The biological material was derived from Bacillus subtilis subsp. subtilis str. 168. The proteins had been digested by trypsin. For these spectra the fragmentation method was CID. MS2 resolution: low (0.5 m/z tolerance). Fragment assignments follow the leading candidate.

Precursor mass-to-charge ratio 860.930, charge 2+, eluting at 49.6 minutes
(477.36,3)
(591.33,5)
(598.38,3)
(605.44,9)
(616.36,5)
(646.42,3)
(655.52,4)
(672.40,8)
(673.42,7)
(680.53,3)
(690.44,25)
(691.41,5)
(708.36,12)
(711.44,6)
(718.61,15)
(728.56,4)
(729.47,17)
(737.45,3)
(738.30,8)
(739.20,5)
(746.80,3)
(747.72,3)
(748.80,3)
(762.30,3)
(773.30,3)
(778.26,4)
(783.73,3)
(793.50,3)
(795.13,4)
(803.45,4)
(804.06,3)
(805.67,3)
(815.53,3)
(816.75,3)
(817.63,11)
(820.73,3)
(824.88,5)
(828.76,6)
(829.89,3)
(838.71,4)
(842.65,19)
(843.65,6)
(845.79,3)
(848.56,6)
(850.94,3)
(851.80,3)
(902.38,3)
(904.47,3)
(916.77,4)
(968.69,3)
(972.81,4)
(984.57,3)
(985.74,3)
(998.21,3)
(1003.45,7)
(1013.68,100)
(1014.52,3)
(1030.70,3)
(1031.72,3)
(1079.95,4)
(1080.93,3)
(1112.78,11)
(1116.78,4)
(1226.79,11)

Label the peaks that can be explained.
| m/z | ion |
|---|---|
| 605.44 | y4+ |
| 718.61 | y5+ |
| 817.63 | y6+ |
| 1013.68 | y8+ |
| 1112.78 | y9+ |
| 1226.79 | y10+ |
| 708.36 | b6+ |
| 805.67 | b7+ |
| 1116.78 | b10+ |
| 477.36 | b4-H2O+ |
| 591.33 | b5-H2O+ |
| 690.44 | b6-H2O+ |
| 985.74 | b9-H2O+ |
| 680.53 | a6+ |
| 1014.52 | y8+ M+1 |

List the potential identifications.
ETTYNVPVVLWDER
Confidence in the match: confident, 99%

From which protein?
Putative pre-16S rRNA nuclease (yrrK, O34634), residues 84 to 97.

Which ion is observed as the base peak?
m/z 1013.68 is assigned as y8+, that is, the last 8 residues (PVVLWDER), charge 1+.

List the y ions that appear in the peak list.
y4, y5, y6, y8, y9 and y10.